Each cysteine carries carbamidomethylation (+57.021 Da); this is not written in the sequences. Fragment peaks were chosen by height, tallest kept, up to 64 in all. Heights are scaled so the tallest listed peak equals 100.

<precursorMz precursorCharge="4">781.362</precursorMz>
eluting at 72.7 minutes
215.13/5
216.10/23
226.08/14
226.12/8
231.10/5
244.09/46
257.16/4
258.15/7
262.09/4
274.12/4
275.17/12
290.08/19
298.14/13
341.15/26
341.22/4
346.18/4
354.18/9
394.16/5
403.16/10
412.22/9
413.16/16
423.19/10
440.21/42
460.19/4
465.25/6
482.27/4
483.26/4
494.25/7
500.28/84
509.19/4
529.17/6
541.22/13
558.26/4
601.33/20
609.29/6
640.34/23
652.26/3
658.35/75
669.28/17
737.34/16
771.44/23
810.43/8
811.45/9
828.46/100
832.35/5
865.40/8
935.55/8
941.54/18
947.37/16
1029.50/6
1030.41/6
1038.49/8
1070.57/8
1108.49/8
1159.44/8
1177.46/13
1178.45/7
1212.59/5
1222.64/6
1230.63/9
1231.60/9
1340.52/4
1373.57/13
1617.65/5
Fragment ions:
275.17 → y_2
500.28 → y_4
601.33 → y_5
658.35 → y_6
771.44 → y_7
828.46 → y_8
941.54 → y_9
1070.57 → y_10
1230.63 → y_11
244.09 → b_2
341.15 → b_3
440.21 → b_4
737.34 → b_7
1108.49 → b_10
257.16 → y_2-H2O
258.15 → y_2-NH3
482.27 → y_4-H2O
483.26 → y_4-NH3
640.34 → y_6-H2O
1212.59 → y_11-H2O
226.08 → b_2-H2O
423.19 → b_4-NH3
216.10 → a_2
226.12 → int. PQ
231.10 → int. TE
262.09 → int. CE-CO
274.12 → int. LC
290.08 → int. CE
298.14 → int. PAE
341.22 → int. IGIG
354.18 → int. PQQ
394.16 → int. TEY
403.16 → int. LCE
413.16 → int. PAED
460.19 → int. CEIG
509.19 → int. YDTE
541.22 → int. PAEDQ
609.29 → int. PVPAED
669.28 → int. PAEDQQ
Best hit: NEPVPAEDQQYDTEYLCEIGIGTPQQK
Confidence: very strong
Modified residues: only the fixed ones; Molecular formula: C134H204N34O50S; Bond coverage: 14 of 26; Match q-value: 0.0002; Organism: Sordaria macrospora; Precursor neutral mass: 3121.419 Da; Order not fixed by the main ion series: N1-E2, P5-E7, D8-Q10, Y11-L16, P24-Q25, Q26-K27

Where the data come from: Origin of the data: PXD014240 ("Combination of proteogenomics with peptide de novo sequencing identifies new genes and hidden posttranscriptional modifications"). Origin (species): Sordaria macrospora. For digestion, trypsin was used.